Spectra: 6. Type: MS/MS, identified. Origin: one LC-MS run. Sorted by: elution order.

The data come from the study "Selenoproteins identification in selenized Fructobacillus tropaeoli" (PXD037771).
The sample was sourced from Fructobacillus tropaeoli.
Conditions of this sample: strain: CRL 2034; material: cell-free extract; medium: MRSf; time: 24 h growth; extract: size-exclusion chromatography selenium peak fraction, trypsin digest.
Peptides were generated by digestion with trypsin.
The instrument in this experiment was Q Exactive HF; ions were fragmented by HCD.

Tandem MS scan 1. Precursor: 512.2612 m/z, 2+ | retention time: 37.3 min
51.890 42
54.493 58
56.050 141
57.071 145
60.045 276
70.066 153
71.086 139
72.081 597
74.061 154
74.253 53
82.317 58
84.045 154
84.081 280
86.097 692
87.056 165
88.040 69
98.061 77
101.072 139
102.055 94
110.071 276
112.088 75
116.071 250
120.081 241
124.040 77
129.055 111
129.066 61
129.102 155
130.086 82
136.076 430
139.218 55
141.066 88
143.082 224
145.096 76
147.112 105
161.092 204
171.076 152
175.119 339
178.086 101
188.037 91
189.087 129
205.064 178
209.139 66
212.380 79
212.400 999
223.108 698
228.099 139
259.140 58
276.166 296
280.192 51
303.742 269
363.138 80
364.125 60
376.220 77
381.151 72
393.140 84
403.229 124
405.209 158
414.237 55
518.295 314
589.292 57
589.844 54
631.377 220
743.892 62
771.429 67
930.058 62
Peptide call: STGM[+15.9949]IIETR
Confidence: very high
Modifications: oxidation on M4 | Formula: C41H74N12O16S | Error: +1.2 ppm | Residues whose order the peaks leave open: S1-T2, G3-M4
Peak assignments: y1 +R = 175.119, y2 +T = 276.166, y3 +E = 405.209, y4 +I = 518.295, y5 +I = 631.377, b2 +ST = 189.087, b4 +GM[+15.9949] = 393.140, y2-17 = 259.140, b2-18 = 171.076, b3-18 = 228.099, a1 = 60.045, a2 = 161.092, imm(T) = 74.061, imm(E-18) = 84.045, imm(L/I) = 86.097, imm(E) = 102.055, imm(R-17) = 112.088

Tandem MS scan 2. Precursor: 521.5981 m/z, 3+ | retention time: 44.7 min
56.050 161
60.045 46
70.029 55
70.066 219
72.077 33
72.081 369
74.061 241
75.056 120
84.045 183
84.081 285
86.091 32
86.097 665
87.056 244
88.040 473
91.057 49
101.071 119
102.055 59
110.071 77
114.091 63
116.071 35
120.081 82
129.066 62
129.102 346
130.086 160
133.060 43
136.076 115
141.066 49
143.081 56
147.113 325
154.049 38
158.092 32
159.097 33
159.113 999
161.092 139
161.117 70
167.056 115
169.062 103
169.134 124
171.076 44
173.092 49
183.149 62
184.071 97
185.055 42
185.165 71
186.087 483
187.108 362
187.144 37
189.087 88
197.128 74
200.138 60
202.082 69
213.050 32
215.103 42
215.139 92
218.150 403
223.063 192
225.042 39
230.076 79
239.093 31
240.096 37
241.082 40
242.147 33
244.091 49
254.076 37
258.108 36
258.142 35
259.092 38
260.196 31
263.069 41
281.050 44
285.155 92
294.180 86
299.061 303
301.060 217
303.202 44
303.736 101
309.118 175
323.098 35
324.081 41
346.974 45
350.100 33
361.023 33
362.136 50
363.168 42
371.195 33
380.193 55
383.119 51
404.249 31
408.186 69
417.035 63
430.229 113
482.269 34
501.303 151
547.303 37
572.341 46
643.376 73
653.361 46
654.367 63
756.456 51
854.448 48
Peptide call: NDQELTYLRPDAK
Confidence: high
Modifications: none | Formula: C67H107N19O24 | Error: -0.7 ppm | Source protein: S-adenosylmethionine synthase (metK, A0ABN9YW27) | Residues whose order the peaks leave open: N1-D2, Q3-L5, T6-R9, P10-D11
Peak assignments: y1 +K = 147.113, y1(2+) = 74.061, y2 +A = 218.150, y4 +PD = 430.229, y8(2+) = 482.269, b2 +ND = 230.076, y1-18 = 129.102, y1-17 = 130.086, y2-18 = 200.138, y5-17(2+) = 285.155, b2-17 = 213.050, a1 = 87.056, a2 = 202.082, internal QEL = 371.195, imm(P) = 70.066, imm(E-18) = 84.045, imm(K-17) = 84.081, imm(L/I) = 86.097, imm(D) = 88.040, imm(Q) = 101.071, imm(E) = 102.055, imm(Y) = 136.076
Probably mixed in: GQVLAAPGSIK, 2+, precursor 520.81. Ions: b2 = 186.087, y2 = 260.196, y4 = 404.249, y5 = 501.303, y6 = 572.341, y7 = 643.376, y8 = 756.456

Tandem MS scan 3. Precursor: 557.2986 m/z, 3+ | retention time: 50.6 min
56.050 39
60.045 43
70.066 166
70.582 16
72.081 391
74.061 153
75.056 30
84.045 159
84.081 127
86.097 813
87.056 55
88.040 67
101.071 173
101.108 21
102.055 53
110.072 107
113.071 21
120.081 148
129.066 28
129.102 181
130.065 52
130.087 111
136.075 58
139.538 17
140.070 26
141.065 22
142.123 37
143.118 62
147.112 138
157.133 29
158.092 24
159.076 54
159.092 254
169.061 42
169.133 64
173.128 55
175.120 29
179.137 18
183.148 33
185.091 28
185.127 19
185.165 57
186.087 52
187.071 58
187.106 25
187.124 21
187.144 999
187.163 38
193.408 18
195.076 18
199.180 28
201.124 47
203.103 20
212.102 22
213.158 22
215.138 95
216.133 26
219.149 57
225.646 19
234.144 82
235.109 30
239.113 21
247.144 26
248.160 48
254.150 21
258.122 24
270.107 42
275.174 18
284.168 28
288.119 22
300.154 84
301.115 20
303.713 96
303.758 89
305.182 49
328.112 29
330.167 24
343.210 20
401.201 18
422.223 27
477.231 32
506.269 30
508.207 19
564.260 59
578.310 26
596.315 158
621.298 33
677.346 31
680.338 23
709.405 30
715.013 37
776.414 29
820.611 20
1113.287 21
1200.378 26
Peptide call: TIDALATHAVLSGDASK
Confidence: very high
Modifications: none | Formula: C71H120N20O26 | Error: +3.4 ppm | Source protein: ribose-phosphate diphosphokinase (FTRO_0012140, A0A3F3HBU3) | Residues whose order the peaks leave open: T1-I2, L5-A9, G13-D14
Peak assignments: y1 +K = 147.112, y1(2+) = 74.061, y2 +S = 234.144, y3 +A = 305.182, y5 +GD = 477.231, y6 +S = 564.260, y7 +L = 677.346, y8 +V = 776.414, b2 +TI = 215.138, b3 +D = 330.167, b4 +A = 401.201, y1-18 = 129.102, y1-17 = 130.087, y2-18 = 216.133, a2 = 187.144, internal AS-18 = 141.065, internal AL-28 = 157.133, internal AS = 159.076, internal LS-28 = 173.128, internal AL = 185.127, internal VL-28 = 185.165, internal DA = 187.071, internal LS = 201.124, internal VL = 213.158, internal TH = 239.113, internal IDA = 300.154, imm(S) = 60.045, imm(V) = 72.081, imm(K-17) = 84.081, imm(L/I) = 86.097, imm(D) = 88.040, imm(K) = 101.108, imm(H) = 110.072

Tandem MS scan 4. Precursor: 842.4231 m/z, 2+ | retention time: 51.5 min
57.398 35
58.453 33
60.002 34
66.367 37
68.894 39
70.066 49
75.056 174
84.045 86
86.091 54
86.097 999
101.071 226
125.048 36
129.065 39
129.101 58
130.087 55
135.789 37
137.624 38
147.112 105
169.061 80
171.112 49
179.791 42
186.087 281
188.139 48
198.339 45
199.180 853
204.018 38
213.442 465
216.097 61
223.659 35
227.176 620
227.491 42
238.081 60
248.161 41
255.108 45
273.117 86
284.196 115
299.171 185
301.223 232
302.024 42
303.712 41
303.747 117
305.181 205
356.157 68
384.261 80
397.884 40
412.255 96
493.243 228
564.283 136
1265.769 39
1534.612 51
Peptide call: LLGQSTGTGGTFAGMGTK
Confidence: high
Modifications: none | Formula: C71H118N20O25S | Error: +1.1 ppm | Residues whose order the peaks leave open: S5-F12, G14-M15
Peak assignments: y1 +K = 147.112, y2 +T = 248.161, y3 +G = 305.181, y5 +GM = 493.243, y6 +A = 564.283, b2 +LL = 227.176, b3 +G = 284.196, b4 +Q = 412.255, y1-18 = 129.101, y1-17 = 130.087, a2 = 199.180, a4 = 384.261, internal AG = 129.065, internal LG = 171.112, internal GQ = 186.087, internal QS = 216.097, internal GQS-18 = 255.108, internal GQS = 273.117, internal LGQ = 299.171, imm(Q-17) = 84.045, imm(L/I) = 86.097, imm(Q) = 101.071

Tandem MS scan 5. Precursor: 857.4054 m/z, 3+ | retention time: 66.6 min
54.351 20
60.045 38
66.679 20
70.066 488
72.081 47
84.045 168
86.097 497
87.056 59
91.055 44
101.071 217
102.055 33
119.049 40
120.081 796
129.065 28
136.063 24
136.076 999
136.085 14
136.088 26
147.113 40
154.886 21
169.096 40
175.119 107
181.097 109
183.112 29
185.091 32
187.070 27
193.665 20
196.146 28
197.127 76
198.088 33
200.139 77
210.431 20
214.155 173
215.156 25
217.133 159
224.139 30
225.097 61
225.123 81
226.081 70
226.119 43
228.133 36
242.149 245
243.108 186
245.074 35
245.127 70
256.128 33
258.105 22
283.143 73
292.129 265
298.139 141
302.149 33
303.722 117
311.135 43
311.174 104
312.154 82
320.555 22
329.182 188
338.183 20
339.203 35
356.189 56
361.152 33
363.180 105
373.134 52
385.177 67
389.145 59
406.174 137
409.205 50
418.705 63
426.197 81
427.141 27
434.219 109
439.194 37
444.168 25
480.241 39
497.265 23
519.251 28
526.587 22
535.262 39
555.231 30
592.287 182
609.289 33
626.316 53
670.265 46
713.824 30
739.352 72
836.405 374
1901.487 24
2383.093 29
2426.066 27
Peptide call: QLSPAEQEDAFYQNLPFGTAGMR
Confidence: very high
Modifications: none | Formula: C113H168N30O37S | Error: +1.4 ppm | Source protein: phosphoglucomutase (alpha-D-glucose-1,6-bisphosphate-dependent) (R53137_KAKDMLNK_00391, A0ABM9MQI1) | Residues whose order the peaks leave open: Q1-L2, P4-A5, Q7-L15, G21-M22
Peak assignments: y1 +R = 175.119, y3 +GM = 363.180, y4 +A = 434.219, y5 +T = 535.262, y6 +G = 592.287, y7 +F = 739.352, y8 +P = 836.405, y8(2+) = 418.705, b2 +QL = 242.149, b3 +S = 329.182, b5 +PA = 497.265, b6 +E = 626.316, b2-18 = 224.139, b2-17 = 225.123, b3-18 = 311.174, b3-17 = 312.154, b4-17 = 409.205, b5-17 = 480.241, b6-17 = 609.289, a1 = 101.071, a2 = 214.155, internal AG = 129.065, internal PA = 169.096, internal SP = 185.091, internal DA = 187.070, internal NL-28 = 200.139, internal PF-28 = 217.133, internal NL = 228.133, internal QN = 243.108, internal ED = 245.074, internal PF = 245.127, internal SPA = 256.128, internal YQ = 292.129, internal PAE = 298.139, internal PFG = 302.149, internal QNL = 356.189, internal TAGM = 361.152, internal QED = 373.134, internal YQN = 406.174, internal PAEQ = 426.197, internal FYQ = 439.194, internal QEDA = 444.168, internal YQNL = 519.251, internal PAEQED = 670.265, imm(S) = 60.045, imm(P) = 70.066, imm(E-18) = 84.045, imm(L/I) = 86.097, imm(N) = 87.056, imm(E) = 102.055, imm(F) = 120.081, imm(Y) = 136.076

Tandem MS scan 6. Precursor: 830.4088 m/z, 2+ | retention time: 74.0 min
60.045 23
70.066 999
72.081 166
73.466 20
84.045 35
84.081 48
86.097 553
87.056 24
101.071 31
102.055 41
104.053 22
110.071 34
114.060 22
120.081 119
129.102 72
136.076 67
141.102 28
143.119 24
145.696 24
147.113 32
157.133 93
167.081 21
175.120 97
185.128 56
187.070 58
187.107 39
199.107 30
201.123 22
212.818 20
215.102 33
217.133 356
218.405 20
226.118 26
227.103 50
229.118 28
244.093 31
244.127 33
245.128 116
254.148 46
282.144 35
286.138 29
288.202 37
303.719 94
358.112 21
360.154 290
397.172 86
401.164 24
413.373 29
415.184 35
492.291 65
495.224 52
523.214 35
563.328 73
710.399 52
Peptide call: LAPFDYNEFAGFLR
Confidence: high
Modifications: none | Formula: C80H110N18O21 | Error: -3.8 ppm | Residues whose order the peaks leave open: L1-A2, P3-E8, G11-F12
Peak assignments: y1 +R = 175.120, y2 +L = 288.202, y4 +GF = 492.291, y5 +A = 563.328, y6 +F = 710.399, b2 +LA = 185.128, a2 = 157.133, internal PF-28 = 217.133, internal NE = 244.093, internal PF = 245.128, internal PFD = 360.154, internal PFDY = 523.214, imm(P) = 70.066, imm(E-18) = 84.045, imm(L/I) = 86.097, imm(N) = 87.056, imm(E) = 102.055, imm(F) = 120.081, imm(Y) = 136.076